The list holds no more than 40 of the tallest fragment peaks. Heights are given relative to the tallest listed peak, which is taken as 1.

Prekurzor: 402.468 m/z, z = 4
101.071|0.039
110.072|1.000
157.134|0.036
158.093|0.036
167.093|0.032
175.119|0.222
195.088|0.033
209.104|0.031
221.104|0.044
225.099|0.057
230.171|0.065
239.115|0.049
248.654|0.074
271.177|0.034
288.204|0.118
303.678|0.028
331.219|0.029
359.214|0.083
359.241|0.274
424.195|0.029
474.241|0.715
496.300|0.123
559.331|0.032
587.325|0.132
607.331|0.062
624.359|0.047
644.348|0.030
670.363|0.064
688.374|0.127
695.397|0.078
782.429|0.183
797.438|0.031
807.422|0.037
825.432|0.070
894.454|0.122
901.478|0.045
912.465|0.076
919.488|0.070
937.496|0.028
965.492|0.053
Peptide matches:
* (+229.16)-EDITHSAQHALR | 99%
Elemental formula: C65[13C]4H112N21[15N]O22
Theoretical neutral mass: 1605.8426 Da
Backbone bonds with an ion: 11 of 11
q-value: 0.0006
Observed mass: 1605.843 Da
Order not shown by the fragments: none
Fragment matches:
- 101.071: immonium Q
- 110.072: immonium H
- 158.093: y1-NH3
- 175.119: y1
- 209.104: int(HA)
- 221.104: int(TH-H2O)
- 225.099: int(HS)
- 230.171: tag ion
- 239.115: int(TH)
- 248.654: y4++
- 271.177: y2-NH3
- 288.204: y2
- 331.219: a1
- 359.214: b1
- 359.241: y3
- 424.195: int(HSAQ)
- 474.241: b2
- 496.300: y4
- 559.331: a3
- 587.325: b3
- 607.331: y5-NH3
- 624.359: y5
- 670.363: b4-H2O
- 688.374: b4
- 695.397: y6
- 782.429: y7
- 797.438: a5
- 807.422: b5-H2O
- 825.432: b5
- 894.454: b6-H2O
- 901.478: y8-H2O
- 912.465: b6
- 919.488: y8
- 965.492: b7-H2O

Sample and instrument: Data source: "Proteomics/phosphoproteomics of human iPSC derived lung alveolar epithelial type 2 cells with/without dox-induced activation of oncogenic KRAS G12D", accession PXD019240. The sample comes from Homo sapiens. Experimental condition: strain: iPSC line with NKX2-1 GFP and SFTPC tdTomato reporters; material: iPSC-derived alveolar epithelial type 2 cells; genotype: doxycycline-inducible KRAS G12D in AAVS1; extract: whole proteome; tmt mix: doxycycline vs vehicle. Protease used: trypsin. Spectra were acquired on Q Exactive HF-X. Where isotope peaks gave a fragment's charge, it was converted to its singly charged m/z.